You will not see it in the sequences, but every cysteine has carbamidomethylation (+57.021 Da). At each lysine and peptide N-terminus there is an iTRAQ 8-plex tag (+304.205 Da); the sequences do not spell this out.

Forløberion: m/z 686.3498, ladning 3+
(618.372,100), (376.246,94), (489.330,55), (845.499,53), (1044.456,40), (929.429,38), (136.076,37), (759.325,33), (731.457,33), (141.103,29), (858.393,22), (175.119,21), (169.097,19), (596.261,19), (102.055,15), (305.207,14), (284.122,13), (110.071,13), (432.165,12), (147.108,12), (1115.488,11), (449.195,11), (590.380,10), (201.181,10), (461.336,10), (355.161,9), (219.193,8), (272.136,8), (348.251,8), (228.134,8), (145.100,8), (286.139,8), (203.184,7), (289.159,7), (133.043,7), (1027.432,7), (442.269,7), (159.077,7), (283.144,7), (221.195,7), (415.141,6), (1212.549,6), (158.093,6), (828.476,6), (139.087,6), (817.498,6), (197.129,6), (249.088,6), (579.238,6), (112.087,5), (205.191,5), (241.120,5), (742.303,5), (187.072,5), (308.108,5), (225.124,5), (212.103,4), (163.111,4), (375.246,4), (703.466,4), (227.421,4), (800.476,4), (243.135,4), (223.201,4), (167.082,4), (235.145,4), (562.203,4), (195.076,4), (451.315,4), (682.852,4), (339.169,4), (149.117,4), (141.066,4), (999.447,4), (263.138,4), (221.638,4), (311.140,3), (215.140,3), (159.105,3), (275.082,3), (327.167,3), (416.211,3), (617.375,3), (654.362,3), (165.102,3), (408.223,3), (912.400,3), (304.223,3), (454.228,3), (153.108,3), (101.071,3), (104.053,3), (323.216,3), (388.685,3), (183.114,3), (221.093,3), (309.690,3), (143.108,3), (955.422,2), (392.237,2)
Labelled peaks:
mz,ion
618.372,b3
376.246,b1
489.330,b2
845.499,b5
1044.456,y8
929.429,y7
136.076,Imm-Y
759.325,y5
731.457,b4
141.103,PA-CO internal
858.393,y6
175.119,y1
169.097,PA internal
596.261,y4
102.055,Imm-E
284.122,PAN[+0.9840] internal
432.165,y3-NH3
1115.488,y9
449.195,y3
590.380,a3
461.336,a2
355.161,PAN[+0.9840]A internal
272.136,y2-NH3
348.251,a1
228.134,LN internal
286.139,N[+0.9840]AV internal
289.159,y2
133.043,Imm-C(cam)
1027.432,y8-NH3
159.077,AN[+0.9840]-CO internal
283.144,YF-CO internal
1212.549,y10
158.093,y1-NH3
828.476,b5-NH3
579.238,y4-NH3
112.087,Imm-R-NH3
742.303,y5-NH3
187.072,AN[+0.9840] internal
308.108,FC internal
225.124,IE-H2O internal
212.103,NP internal
703.466,a4
243.135,IE internal
235.145,VY-CO internal
263.138,VY internal
311.140,YF internal
215.140,IE-CO internal
275.082,CN internal
912.400,y7-NH3
454.228,ELNP internal
Peptide: AIELNPAN[+0.9840]AVYFCNR 0.99
Modified residues: deamidation on N8 | Formula: C84[13C]7H141N24[15N]O27S | Calculated monoisotopic mass: 2056.0355 Da | Precursor error: -3.8 ppm | Explained intensity: 78% | Backbone bonds with an ion: 14 of 14 | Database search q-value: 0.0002 | Measured neutral mass: 2056.028 Da

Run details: Origin (species): Capra hircus. Sample conditions: strain: Anhui white goat; material: ovary; itraq mix: prepubertal and pubertal ovaries. Cleaved with trypsin. The instrument in this experiment was Q Exactive HF.